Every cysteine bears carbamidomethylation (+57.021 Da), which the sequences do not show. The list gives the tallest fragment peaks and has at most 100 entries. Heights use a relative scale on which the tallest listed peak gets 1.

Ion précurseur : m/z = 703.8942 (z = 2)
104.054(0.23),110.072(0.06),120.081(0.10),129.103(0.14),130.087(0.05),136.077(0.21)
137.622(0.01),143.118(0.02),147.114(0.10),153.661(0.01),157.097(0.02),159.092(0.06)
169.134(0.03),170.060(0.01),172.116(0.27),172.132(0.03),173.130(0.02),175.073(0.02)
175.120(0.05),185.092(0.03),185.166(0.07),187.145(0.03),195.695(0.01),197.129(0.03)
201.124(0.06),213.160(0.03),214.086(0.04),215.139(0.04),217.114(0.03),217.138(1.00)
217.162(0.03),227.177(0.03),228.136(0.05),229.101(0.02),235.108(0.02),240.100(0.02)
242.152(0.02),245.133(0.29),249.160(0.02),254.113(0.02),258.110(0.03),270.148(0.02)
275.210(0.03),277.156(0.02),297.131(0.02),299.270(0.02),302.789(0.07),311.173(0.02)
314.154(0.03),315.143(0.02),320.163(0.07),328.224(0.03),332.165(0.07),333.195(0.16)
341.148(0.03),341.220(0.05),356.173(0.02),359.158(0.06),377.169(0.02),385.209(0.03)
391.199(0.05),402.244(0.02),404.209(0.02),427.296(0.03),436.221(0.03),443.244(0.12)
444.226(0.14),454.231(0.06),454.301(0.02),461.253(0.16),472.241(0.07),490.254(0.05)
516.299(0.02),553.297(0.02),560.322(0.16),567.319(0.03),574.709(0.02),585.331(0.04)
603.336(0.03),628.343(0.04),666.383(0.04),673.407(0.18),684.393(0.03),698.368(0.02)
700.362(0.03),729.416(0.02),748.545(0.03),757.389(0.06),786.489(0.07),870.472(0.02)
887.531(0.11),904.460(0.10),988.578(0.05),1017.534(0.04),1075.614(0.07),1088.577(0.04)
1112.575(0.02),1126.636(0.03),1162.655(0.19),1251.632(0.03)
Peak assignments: 147.114 is y1; 333.195 is y2; 461.253 is y3; 560.322 is y4; 673.407 is y5; 786.489 is y6; 887.531 is y7; 988.578 is y8; 1075.614 is y9; 1162.655 is y10; 245.133 is b2; 332.165 is b3; 129.103 is y1-H2O; 130.087 is y1-NH3; 443.244 is y3-H2O; 444.226 is y3-NH3; 314.154 is b3-H2O; 217.138 is a2; 173.130 is int. LS-CO; 175.073 is int. SS; 185.166 is int. LV-CO; 187.145 is int. TI-CO; 197.129 is int. TI-H2O; 201.124 is int. LS; 213.160 is int. LV; 215.139 is int. TI; 227.177 is int. IL; 228.136 is int. VQ; 328.224 is int. TIL; 341.220 is int. LVQ; 377.169 is int. SSTT; 427.296 is int. TILV; 104.054 is imm. M; 159.092 is imm. W
Best hit: MLSSTTILVQWK (0.99)
Chemical formula: C64H107N15O18S
Intensity explained: 61%
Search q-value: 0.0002
Order taken from the database: M1-L2
Another precursor seems to contribute: GVYAIFGFYDKK/2 at m/z 704.37, with 157.097 is b2; 275.210 is y2; 320.163 is b3; 391.199 is b4; 553.297 is y4; 757.389 is y6; 904.460 is y7; 1088.577 is y9

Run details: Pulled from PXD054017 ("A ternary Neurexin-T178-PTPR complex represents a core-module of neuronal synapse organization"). Species listed for the study: Mus musculus and Rattus norvegicus. Protease used: trypsin. Precursors were fragmented using HCD.